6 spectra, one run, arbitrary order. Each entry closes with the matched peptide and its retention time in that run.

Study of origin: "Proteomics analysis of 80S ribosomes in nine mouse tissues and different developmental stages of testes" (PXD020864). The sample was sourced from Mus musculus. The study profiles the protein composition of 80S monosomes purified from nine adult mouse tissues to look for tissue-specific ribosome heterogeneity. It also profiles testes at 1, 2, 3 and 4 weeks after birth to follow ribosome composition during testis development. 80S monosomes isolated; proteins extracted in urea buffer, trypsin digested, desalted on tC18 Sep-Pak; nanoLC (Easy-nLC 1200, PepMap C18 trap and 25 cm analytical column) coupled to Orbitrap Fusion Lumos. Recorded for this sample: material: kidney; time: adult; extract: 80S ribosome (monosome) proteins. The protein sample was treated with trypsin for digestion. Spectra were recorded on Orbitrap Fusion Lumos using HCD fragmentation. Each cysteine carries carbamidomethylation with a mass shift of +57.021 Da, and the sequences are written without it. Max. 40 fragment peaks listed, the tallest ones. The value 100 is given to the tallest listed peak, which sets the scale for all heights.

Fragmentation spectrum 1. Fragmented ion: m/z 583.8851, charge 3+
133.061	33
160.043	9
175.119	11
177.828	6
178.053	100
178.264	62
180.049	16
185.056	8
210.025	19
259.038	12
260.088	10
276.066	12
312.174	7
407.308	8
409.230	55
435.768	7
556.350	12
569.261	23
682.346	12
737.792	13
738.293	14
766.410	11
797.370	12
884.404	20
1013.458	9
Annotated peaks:
- y(1) +R, 175.12
- y(2) +H, 312.17
- y(3) +P, 409.23
- y(4) +C, 569.26
- y(5) +L, 682.35
- y(6) +D, 797.37
- y(7) +S, 884.40
- y(8) +E, 1013.46
- y(13)²⁺, 737.79
- b(2) +DC, 276.07
- int SDG, 260.09
- y(13)²⁺ iso1, 738.29
Candidate peptides:
  DCSDGSDESDLCPHR, probability 99%
Eluted at 23.9 min

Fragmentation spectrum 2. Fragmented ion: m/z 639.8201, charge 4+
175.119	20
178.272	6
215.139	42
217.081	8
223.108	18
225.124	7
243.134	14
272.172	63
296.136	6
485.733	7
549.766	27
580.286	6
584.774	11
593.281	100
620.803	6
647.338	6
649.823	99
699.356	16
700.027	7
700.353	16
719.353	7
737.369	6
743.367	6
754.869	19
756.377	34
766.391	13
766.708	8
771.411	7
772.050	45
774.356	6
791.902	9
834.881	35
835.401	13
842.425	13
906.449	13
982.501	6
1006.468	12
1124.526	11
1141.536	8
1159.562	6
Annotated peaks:
- y(1) +R, 175.12
- y(8)²⁺, 485.73
- y(10)²⁺ +GA, 549.77
- y(11)²⁺ +S, 593.28
- y(12)²⁺ +L, 649.82
- y(13)²⁺ +V, 699.36
- y(14)²⁺ +N, 756.38
- y(15)²⁺ +A, 791.90
- y(16)²⁺ +T, 842.43
- y(17)²⁺ +Q, 906.45
- y(18)³⁺ +K, 647.34
- y(20)³⁺ +AS, 700.03
- y(22)³⁺ +SE, 772.05
- b(2) +EL, 243.13
- b(11), 1159.56
- b(11)²⁺, 580.29
- b(21)³⁺, 737.37
- y(11)-NH3²⁺, 584.77
- b(2)-H2O, 225.12
- b(11)-H2O, 1141.54
- b(12)-H2O²⁺, 620.80
- a(2), 215.14
- int SE, 217.08
Candidate peptides:
  ELSEASKQTANVLSGACGLHRGDR, probability 99%
Eluted at 39.5 min

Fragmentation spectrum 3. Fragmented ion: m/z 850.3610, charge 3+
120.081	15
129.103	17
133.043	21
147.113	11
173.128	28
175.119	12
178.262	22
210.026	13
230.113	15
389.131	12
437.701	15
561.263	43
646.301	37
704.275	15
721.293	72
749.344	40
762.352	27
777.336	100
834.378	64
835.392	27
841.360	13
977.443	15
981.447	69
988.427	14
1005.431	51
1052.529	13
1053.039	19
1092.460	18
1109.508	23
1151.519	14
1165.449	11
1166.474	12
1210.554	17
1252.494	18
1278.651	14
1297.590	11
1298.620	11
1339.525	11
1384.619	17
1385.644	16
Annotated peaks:
- y(1) +K, 147.11
- y(5), 561.26
- y(6) +C, 721.29
- y(7) +L, 834.38
- y(8) +F, 981.45
- y(9) +Q, 1109.51
- y(10) +T, 1210.55
- y(11) +S, 1297.59
- y(12) +S, 1384.62
- b(5), 646.30
- b(6) +M, 777.34
- b(7)²⁺ +P, 437.70
- b(8) +M, 1005.43
- b(10) +CS, 1252.49
- b(11) +S, 1339.53
- y(1)-H2O, 129.10
- a(6), 749.34
- a(8), 977.44
- int TQ, 230.11
- int CMP, 389.13
- imm(F), 120.08
- imm(C(cam)), 133.04
Candidate peptides:
  DRTLCMPMCSSTQFLCGNNEK, probability 99%
Eluted at 62.0 min

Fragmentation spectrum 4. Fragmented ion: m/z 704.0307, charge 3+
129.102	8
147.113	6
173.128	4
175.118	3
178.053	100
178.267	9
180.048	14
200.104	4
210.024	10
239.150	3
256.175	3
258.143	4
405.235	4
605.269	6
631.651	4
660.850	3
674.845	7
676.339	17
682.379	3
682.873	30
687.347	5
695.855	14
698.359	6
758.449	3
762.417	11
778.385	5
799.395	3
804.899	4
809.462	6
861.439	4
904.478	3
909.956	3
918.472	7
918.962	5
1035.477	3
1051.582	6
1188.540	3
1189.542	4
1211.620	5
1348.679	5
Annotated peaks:
- y(1) +K, 147.11
- y(6), 762.42
- y(9) +ECH, 1188.54
- b(2) +VR, 256.18
- b(7), 809.46
- b(7)²⁺, 405.24
- b(9) +IE, 1051.58
- b(10) +C, 1211.62
- b(11) +H, 1348.68
- b(11)²⁺, 674.85
- b(13)²⁺ +PY, 804.90
- b(14)²⁺ +L, 861.44
- b(15)²⁺ +N, 918.47
- y(1)-H2O, 129.10
- y(2)-NH3, 258.14
- y(15)-H2O²⁺, 918.96
- b(2)-NH3, 239.15
- b(15)-NH3²⁺, 909.96
- precursor-NH3³⁺, 698.36
- y(9) iso1, 1189.54
Candidate peptides:
  VRPITNQIECHPYLNQK, probability 99%
Eluted at 34.2 min

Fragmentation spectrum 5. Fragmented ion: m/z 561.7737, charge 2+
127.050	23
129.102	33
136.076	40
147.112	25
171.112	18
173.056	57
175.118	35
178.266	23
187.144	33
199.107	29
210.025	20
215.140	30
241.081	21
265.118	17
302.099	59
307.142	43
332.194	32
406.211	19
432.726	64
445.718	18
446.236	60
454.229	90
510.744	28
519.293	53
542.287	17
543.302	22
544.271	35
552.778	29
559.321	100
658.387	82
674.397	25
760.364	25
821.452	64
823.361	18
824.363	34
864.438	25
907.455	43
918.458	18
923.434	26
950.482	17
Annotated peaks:
- y(1) +K, 147.11
- y(3) +GQ, 332.19
- y(4) +N, 446.24
- y(5) +I, 559.32
- y(6) +V, 658.39
- y(7) +Y, 821.45
- y(8) +E, 950.48
- b(2) +GD, 173.06
- b(3) +E, 302.10
- y(1)-H2O, 129.10
- y(5)-NH3, 542.29
- precursor-H2O²⁺, 552.78
- imm(Y), 136.08
Candidate peptides:
  GDEYVINGQK, probability 99%
Eluted at 24.7 min

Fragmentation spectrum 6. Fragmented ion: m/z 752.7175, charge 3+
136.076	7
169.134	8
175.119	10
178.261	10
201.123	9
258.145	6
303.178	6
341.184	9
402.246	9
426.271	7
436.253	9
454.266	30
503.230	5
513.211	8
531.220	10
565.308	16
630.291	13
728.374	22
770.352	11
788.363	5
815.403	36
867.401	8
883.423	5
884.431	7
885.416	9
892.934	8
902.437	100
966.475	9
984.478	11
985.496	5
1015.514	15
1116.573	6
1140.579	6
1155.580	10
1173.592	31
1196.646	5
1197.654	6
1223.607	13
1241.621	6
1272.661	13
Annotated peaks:
- y(1) +R, 175.12
- y(2) +Q, 303.18
- y(3) +V, 402.25
- y(4) +Y, 565.31
- y(5) +Y, 728.37
- y(6) +S, 815.40
- y(7) +S, 902.44
- y(8) +I, 1015.51
- y(9) +T, 1116.57
- y(10) +G, 1173.59
- y(11) +V, 1272.66
- b(3) +LGS, 258.15
- b(5) +PV, 454.27
- b(9), 885.42
- b(10) +V, 984.48
- b(12) +VG, 1140.58
- b(13) +T, 1241.62
- y(7)-H2O, 884.43
- y(10)-H2O, 1155.58
- y(16)-H2O²⁺, 892.93
- b(5)-H2O, 436.25
- b(9)-H2O, 867.40
- b(10)-H2O, 966.48
- b(13)-H2O, 1223.61
- a(5), 426.27
- int IS, 201.12
- int GSPV, 341.18
- int PSCSV, 531.22
- int PSCSVV, 630.29
- imm(Y), 136.08
Candidate peptides:
  LGSPVPSCSVVGTISSYYVQR, probability 99%
Eluted at 73.2 min